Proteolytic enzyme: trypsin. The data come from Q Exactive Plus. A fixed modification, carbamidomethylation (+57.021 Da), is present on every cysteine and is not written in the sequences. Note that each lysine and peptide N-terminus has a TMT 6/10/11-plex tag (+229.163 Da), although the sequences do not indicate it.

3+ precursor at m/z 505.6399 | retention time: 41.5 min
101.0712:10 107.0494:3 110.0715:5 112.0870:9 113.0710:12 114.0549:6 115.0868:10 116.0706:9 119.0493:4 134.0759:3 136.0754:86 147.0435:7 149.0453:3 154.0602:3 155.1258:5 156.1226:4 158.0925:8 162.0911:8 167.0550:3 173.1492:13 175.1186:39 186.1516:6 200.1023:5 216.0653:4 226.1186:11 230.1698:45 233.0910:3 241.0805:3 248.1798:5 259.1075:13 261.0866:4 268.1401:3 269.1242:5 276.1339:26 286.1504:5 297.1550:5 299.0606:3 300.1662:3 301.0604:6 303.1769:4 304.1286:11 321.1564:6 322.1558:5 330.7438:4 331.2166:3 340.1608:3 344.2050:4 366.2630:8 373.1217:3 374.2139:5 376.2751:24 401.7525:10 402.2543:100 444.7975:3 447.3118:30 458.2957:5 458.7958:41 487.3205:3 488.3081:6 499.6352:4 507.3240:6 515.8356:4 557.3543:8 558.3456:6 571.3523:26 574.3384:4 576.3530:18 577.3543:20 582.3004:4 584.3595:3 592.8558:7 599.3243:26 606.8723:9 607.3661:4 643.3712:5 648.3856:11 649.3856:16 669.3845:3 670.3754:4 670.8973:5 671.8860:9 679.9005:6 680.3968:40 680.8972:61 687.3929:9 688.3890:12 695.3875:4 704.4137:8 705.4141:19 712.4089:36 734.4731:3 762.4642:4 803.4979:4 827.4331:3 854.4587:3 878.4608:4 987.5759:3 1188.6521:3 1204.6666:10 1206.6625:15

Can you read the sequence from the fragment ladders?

For the precursor at m/z 505.6399 in charge state 3+, the neutral mass is 1513.898 Da.

The y ladder begins at 19.018 (water plus a proton) and is read from the C-terminus:
y1 175.1186: +156.1008 = R
y2 303.1769: +128.0583 = Q
y3 374.2139: +71.0370 = A
y5 599.3243: +225.1104 = a gap that may be P + Q (this step gives no order)
y6 712.4089: +113.0846 = L/I
y7 827.4331: +115.0242 = D
Delta (MH+ - last y): 687.47 = a gap that may be K(+229.16) + T, after taking off the terminal +229.16 (this step gives no order)

b series read N-terminus first; origin at a proton (1.007):
b1 331.2166: +330.2093 = T with the terminal +229.16
b3 803.4979: +472.2813 = a gap that may be D + K(+229.16) (this step gives no order)

From b 331.2166, y 827.4331 and the neutral mass: 357.26 = K(+229.16)

What the steps support is TKDL<gap 225.1104>AQR; they leave the rest open. Each L may be isoleucine.

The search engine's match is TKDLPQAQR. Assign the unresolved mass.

The gap of 225.1104 is PQ, calculated 225.111.
The peptide's calculated mass is 1513.898 Da.

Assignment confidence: 0.99
Fragment assignments:
- Imm-Q, 101.0712
- Imm-R-NH3, 112.0870
- y1-NH3, 158.0925
- y1, 175.1186
- intact tag, 230.1698
- y2-NH3, 286.1504
- PQA internal, 297.1550
- y5++, 300.1662
- y2, 303.1769
- b1, 331.2166
- y3, 374.2139
- b3++, 402.2543
- b4++, 458.7958
- parent-H2O+++, 499.6352
- b5++, 507.3240
- b6++, 571.3523
- y5-NH3, 582.3004
- y8++, 592.8558
- y5, 599.3243
- b7++, 606.8723
- b8++, 670.8973
- y6-NH3, 695.3875
- y6, 712.4089
- b3, 803.4979
- y7, 827.4331